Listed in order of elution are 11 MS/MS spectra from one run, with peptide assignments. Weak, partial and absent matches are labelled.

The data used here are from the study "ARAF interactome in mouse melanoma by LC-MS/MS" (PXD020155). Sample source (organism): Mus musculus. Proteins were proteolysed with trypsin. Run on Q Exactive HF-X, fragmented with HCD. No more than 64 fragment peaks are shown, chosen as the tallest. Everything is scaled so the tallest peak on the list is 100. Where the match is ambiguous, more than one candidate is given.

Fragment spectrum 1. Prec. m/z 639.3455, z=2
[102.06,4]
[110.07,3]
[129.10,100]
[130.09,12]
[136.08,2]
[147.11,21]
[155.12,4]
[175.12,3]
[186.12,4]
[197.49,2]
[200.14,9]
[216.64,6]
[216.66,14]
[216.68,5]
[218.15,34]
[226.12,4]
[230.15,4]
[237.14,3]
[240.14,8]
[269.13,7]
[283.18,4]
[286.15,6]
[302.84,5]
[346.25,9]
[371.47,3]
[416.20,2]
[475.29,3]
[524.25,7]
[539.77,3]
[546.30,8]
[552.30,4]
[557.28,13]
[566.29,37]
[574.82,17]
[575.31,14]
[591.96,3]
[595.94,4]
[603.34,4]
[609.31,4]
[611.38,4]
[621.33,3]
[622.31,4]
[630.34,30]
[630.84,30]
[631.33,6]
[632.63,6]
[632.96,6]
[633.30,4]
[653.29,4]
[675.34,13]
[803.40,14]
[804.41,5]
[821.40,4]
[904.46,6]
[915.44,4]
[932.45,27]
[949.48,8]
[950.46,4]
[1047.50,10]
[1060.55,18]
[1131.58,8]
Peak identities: 147.11 (y1 +K) | 218.15 (y2 +A) | 346.25 (y3 +K) | 475.29 (y4 +E) | 603.34 (y5 +Q) | 574.82 (y9^2) | 286.15 (b2 +ER) | 546.30 (b4 +FI) | 675.34 (b5 +E) | 803.40 (b6 +Q) | 932.45 (b7 +E) | 1060.55 (b8 +K) | 1131.58 (b9 +A) | 566.29 (b9^2) | 129.10 (y1-H2O) | 130.09 (y1-NH3) | 200.14 (y2-H2O) | 269.13 (b2-NH3) | 416.20 (b3-NH3) | 557.28 (b9-H2O^2) | 102.06 (a1) | 904.46 (a7) | 630.34 (precursor-H2O^2) | 630.84 (precursor-NH3^2)
Proposed sequence: ERFIEQEKAK, probability 0.99

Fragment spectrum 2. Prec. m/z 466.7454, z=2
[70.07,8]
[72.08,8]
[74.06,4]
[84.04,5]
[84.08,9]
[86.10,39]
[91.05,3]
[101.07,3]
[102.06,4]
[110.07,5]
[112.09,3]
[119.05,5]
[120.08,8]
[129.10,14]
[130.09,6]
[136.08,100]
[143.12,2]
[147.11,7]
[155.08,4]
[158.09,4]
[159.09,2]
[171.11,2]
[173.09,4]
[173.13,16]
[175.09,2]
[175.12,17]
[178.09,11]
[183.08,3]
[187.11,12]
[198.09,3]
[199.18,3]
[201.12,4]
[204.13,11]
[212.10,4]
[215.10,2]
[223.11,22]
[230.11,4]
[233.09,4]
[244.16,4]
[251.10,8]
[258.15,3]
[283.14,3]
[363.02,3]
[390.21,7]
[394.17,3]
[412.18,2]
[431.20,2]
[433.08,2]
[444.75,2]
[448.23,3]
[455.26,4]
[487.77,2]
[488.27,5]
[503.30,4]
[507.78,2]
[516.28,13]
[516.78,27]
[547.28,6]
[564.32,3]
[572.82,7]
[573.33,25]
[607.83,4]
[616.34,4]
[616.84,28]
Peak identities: 147.11 (y1 +K) | 204.13 (y2 +G) | 390.21 (y3 +W) | 503.30 (y4 +L) | 129.10 (y1-H2O) | 130.09 (y1-NH3) | 187.11 (y2-NH3) | 183.08 (b2-H2O) | 412.18 (b4-H2O) | 102.06 (a1) | 173.09 (a2) | 74.06 (immonium T) | 84.04 (immonium E-H2O) | 84.08 (immonium K-NH3) | 86.10 (immonium L/I) | 101.07 (immonium Q) | 159.09 (immonium W)
Proposed sequence: EATQLWGK, probability 0.45 or (+42.01)-KSQVEGSR, probability 0.05
More than one sequence is compatible with the scan.

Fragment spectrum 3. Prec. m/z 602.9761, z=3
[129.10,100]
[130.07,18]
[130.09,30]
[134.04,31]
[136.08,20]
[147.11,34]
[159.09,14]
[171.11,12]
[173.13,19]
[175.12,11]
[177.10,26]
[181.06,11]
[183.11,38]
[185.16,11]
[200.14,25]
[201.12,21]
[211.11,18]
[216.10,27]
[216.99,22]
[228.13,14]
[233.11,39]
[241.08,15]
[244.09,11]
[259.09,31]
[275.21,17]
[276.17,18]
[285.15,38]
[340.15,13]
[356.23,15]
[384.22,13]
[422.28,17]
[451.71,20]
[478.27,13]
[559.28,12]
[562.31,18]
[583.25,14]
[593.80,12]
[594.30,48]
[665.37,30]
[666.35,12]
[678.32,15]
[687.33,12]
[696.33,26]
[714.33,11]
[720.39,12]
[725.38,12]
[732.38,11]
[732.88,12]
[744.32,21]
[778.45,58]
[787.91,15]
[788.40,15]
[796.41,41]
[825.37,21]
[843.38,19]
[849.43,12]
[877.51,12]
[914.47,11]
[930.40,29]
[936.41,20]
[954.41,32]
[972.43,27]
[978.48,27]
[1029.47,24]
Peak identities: -
Proposed sequence: no reliable match

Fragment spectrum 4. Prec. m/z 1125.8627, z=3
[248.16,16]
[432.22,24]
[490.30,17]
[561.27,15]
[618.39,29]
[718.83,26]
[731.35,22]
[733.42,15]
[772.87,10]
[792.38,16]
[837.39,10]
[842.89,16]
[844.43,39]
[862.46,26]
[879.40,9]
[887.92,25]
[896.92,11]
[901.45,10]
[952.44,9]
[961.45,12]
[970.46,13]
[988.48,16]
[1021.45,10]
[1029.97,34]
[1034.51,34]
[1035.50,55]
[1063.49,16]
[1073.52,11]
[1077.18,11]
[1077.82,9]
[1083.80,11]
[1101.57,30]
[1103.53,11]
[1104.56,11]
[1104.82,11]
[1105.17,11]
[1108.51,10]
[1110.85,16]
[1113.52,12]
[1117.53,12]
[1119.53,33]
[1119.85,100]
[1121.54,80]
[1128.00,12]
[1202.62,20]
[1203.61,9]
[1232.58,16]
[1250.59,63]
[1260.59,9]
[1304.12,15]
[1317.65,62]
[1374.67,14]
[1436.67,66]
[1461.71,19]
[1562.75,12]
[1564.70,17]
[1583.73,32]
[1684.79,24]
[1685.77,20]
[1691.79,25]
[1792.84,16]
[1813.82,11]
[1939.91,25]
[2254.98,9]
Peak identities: 248.16 (y2 +TK) | 490.30 (y4 +NK) | 618.39 (y5 +K) | 733.42 (y6 +D) | 862.46 (y7 +E) | 1034.51 (y9 +GD) | 1121.54 (y10 +S) | 561.27 (y10^2) | 1250.59 (y11 +E) | 1436.67 (y12 +W) | 718.83 (y12^2) | 1583.73 (y13 +F) | 792.38 (y13^2) | 1684.79 (y14 +T) | 842.89 (y14^2) | 1813.82 (y15 +E) | 1029.97 (y18^2 +GST) | 432.22 (b4) | 731.35 (b7 +PAM) | 844.43 (b8 +I) | 901.45 (b9 +G) | 988.48 (b10 +S) | 1101.57 (b11 +L) | 1202.62 (b12 +T) | 1317.65 (b13 +D) | 1374.67 (b14 +G) | 1461.71 (b15 +S) | 1562.75 (b16 +T) | 1691.79 (b17 +E) | 1792.84 (b18 +T) | 896.92 (b18^2) | 1939.91 (b19 +F) | 970.46 (b19^2) | 1063.49 (b20^2 +W) | 1564.70 (b29^2) | 1103.53 (y10-H2O) | 1232.58 (y11-H2O) | 1021.45 (y18-NH3^2) | 772.87 (b16-H2O^2) | 837.39 (b17-H2O^2) | 887.92 (b18-H2O^2) | 961.45 (b19-H2O^2) | 1119.85 (precursor-H2O^3)
Proposed sequence: TSSRPAMIGSLTDGSTETFWESGDEDKNKTK, probability 0.99

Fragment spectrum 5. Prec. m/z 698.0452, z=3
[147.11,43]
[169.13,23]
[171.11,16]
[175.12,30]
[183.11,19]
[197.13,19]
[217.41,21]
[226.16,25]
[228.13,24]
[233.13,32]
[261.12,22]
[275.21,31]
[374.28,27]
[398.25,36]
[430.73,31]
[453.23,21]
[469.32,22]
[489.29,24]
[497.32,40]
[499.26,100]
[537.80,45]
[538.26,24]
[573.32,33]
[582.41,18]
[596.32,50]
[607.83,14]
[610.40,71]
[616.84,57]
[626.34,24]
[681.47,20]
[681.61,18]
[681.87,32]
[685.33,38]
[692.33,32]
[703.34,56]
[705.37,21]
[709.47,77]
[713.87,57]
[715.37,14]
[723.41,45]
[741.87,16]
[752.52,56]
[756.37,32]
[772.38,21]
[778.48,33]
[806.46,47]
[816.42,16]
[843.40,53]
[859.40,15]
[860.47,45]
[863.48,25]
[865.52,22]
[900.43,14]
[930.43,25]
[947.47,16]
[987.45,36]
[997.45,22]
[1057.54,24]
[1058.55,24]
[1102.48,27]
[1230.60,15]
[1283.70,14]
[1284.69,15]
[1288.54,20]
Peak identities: -
Proposed sequence: not identified
A peptide near this m/z would explain some peaks: RVQDPPLGEDGSSAFFSER, 3+, precursor 698.67. Ions: 175.12 (y1) | 499.26 (b4) | 538.26 (y4) | 596.32 (b5) | 685.33 (y5) | 756.37 (y6) | 806.46 (b7) | 843.40 (y7) | 930.43 (y8) | 987.45 (y9) | 1102.48 (y10) | 1288.54 (y12)

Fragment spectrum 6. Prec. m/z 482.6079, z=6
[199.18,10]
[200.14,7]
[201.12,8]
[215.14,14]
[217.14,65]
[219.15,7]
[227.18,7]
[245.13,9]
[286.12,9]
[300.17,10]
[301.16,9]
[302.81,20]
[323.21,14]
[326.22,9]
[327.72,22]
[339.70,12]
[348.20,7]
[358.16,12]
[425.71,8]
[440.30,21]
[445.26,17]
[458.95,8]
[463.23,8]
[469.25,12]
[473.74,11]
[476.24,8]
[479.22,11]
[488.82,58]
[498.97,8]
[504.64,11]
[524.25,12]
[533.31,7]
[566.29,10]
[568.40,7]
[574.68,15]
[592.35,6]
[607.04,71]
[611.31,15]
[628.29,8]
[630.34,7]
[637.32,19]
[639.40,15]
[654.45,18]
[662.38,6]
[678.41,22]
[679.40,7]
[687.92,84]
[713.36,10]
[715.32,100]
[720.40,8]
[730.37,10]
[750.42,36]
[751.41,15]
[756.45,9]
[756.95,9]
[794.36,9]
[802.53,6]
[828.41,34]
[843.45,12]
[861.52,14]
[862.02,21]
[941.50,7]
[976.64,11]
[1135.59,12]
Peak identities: 327.72 (y5^2) | 440.30 (y7^2 +PK) | 976.64 (y8 +P) | 488.82 (y8^2) | 326.22 (y8^3) | 639.40 (y11^2 +GMI) | 687.92 (y12^2 +P) | 458.95 (y12^3) | 756.45 (y13^2 +H) | 504.64 (y13^3) | 861.52 (y15^2 +PI) | 574.68 (y15^3) | 607.04 (y16^3 +P) | 245.13 (b2 +MI) | 679.40 (y12-NH3^2) | 217.14 (a2) | 199.18 (int LI-CO) | 201.12 (int IS) | 227.18 (int LI) | 286.12 (int PGM) | 301.16 (int SGR) | 323.21 (int PPK) | 348.20 (int PIH) | 445.26 (int PPIH) | 756.95 (y13^2 M+1) | 862.02 (y15^2 M+1)
Proposed sequence: MISGRPAMDIPPIHPGMIPPKPLIRR, probability 0.90

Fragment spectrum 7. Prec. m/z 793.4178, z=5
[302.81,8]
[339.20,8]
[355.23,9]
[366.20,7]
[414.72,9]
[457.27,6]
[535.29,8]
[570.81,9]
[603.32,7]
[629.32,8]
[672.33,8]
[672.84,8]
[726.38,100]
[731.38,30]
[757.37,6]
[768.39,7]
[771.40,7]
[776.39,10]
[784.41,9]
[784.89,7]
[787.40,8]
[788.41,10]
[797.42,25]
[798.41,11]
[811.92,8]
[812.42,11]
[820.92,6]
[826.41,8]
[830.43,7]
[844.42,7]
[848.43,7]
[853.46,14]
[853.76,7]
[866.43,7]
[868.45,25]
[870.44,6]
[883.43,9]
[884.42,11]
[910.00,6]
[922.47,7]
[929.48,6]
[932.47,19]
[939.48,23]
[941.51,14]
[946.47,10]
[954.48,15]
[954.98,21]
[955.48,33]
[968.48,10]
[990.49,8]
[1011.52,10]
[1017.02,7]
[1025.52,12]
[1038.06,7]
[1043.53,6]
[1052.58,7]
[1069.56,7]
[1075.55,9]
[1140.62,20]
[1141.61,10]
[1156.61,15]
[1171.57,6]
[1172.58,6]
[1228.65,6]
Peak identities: 629.32 (y5) | 726.38 (y6 +P) | 797.42 (y7 +A) | 868.45 (y8 +A) | 939.48 (y9 +A) | 1052.58 (y10 +L) | 955.48 (y18^2) | 603.32 (b6) | 731.38 (b7 +Q) | 366.20 (b7^2) | 414.72 (b8^2 +P) | 941.51 (b9 +L) | 1069.56 (b10 +Q) | 535.29 (b10^2) | 1140.62 (b11 +A) | 570.81 (b11^2) | 922.47 (y9-NH3) | 946.47 (y18-H2O^2) | 339.20 (int IQP)
Proposed sequence: SPHPAIQPLQAPQPAVHVQGQEPLTASMLAAAPPQEQK, probability 0.90

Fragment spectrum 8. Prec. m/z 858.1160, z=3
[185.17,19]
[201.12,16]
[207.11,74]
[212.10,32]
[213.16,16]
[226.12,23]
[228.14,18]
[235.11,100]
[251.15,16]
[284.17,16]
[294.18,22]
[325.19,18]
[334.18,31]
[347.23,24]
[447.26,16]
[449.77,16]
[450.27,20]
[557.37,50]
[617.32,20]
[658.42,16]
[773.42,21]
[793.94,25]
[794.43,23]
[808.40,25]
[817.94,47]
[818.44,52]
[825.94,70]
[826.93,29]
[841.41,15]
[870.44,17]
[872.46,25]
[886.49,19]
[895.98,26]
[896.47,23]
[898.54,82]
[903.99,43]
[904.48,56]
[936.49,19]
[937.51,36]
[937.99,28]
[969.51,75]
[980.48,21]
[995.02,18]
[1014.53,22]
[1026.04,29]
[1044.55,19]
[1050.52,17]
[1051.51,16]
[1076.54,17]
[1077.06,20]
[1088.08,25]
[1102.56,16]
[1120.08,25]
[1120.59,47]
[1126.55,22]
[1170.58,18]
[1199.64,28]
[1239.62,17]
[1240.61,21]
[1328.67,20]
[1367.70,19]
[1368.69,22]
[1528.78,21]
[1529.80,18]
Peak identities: 347.23 (y3 +TVK) | 557.37 (y5 +PL) | 658.42 (y6 +T) | 825.94 (y15^2) | 903.99 (y17^2 +GV) | 969.51 (y18^2 +M) | 1026.04 (y19^2 +L) | 1120.08 (y21^2 +ST) | 235.11 (b2 +AY) | 334.18 (b3 +V) | 1076.54 (b11) | 793.94 (y15-CH4SO^2) | 937.51 (y18-CH4SO^2) | 617.32 (b6-H2O) | 207.11 (a2) | 904.48 (y17^2 M+1) | 1120.59 (y21^2 M+1)
Proposed sequence: AYVSTLMGVPGRTMGVM(+15.99)FTPLTVK, probability 0.55 or AYVSTLMGVPGRTM(+15.99)GVMFTPLTVK, probability 0.30
The fragments leave the site open.

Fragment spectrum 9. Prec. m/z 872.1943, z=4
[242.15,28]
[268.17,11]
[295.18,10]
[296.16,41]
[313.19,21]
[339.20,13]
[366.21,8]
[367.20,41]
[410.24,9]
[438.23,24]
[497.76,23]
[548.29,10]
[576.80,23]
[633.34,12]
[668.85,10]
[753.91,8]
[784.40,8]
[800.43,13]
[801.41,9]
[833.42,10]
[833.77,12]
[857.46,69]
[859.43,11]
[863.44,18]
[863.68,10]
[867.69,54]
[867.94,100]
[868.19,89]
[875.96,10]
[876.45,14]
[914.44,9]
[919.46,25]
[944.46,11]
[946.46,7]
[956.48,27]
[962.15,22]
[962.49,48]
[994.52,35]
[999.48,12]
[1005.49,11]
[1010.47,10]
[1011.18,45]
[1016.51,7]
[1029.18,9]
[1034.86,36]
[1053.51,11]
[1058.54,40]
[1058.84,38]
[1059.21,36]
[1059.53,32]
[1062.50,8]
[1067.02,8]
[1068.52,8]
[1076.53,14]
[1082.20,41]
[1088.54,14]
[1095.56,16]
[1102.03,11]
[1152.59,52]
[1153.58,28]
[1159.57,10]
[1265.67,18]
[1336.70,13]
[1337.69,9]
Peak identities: 800.43 (y7) | 857.46 (y8 +G) | 994.52 (y9 +H) | 497.76 (y9^2) | 1095.56 (y10 +T) | 548.29 (y10^2) | 1152.59 (y11 +G) | 576.80 (y11^2) | 1265.67 (y12 +I) | 633.34 (y12^2) | 1336.70 (y13 +A) | 668.85 (y13^2) | 753.91 (y15^2 +GL) | 875.96 (y17^2 +LM) | 784.40 (y22^3) | 833.42 (y23^3 +F) | 876.45 (y24^3 +E) | 919.46 (y25^3 +E) | 962.15 (y26^3 +Q) | 1011.18 (y27^3 +F) | 1034.86 (y28^3 +A) | 1058.54 (y29^3 +A) | 1082.20 (y30^3 +A) | 242.15 (b2 +QL) | 313.19 (b3 +A) | 859.43 (b8) | 295.18 (b3-H2O) | 296.16 (b3-NH3) | 366.21 (b4-H2O) | 367.20 (b4-NH3) | 438.23 (b5-NH3) | 1010.47 (b18-NH3^2) | 1067.02 (b19-NH3^2) | 1102.03 (b20-H2O^2) | 867.69 (precursor-H2O^4) | 867.94 (precursor-NH3^4) | 868.19 (precursor-NH3^4 M+1) | 962.49 (y26^3 M+1)
Proposed sequence: QLAAAFQEEFTVREDLMGLAIGTHGANIQQAR, probability 0.99

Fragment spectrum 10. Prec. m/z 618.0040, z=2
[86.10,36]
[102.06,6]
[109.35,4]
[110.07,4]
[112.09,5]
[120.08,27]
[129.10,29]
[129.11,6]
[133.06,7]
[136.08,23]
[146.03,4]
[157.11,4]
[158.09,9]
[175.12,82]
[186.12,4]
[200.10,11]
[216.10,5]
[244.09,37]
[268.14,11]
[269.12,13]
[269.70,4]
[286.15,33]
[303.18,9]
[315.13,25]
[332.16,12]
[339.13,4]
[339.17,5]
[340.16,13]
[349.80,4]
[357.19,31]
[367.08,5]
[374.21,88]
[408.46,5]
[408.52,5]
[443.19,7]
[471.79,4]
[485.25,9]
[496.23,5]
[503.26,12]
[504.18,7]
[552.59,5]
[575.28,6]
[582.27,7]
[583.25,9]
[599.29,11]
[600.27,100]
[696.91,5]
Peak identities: -
Proposed sequence: not identified

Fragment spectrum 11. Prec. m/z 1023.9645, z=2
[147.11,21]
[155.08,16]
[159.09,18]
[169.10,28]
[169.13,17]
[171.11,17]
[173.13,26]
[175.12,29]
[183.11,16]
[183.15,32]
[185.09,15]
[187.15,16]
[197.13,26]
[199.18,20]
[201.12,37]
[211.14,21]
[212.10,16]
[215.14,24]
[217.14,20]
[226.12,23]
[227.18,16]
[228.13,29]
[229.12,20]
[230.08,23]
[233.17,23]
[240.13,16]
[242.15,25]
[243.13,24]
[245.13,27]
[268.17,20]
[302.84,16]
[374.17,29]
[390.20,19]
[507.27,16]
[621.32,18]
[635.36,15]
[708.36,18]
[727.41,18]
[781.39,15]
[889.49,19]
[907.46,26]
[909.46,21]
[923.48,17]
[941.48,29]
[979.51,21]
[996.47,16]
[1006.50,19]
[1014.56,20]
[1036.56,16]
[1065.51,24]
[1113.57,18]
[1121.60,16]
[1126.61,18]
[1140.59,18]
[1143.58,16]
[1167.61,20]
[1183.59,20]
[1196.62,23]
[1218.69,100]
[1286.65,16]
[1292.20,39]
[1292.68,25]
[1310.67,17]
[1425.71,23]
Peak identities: -
Proposed sequence: not identified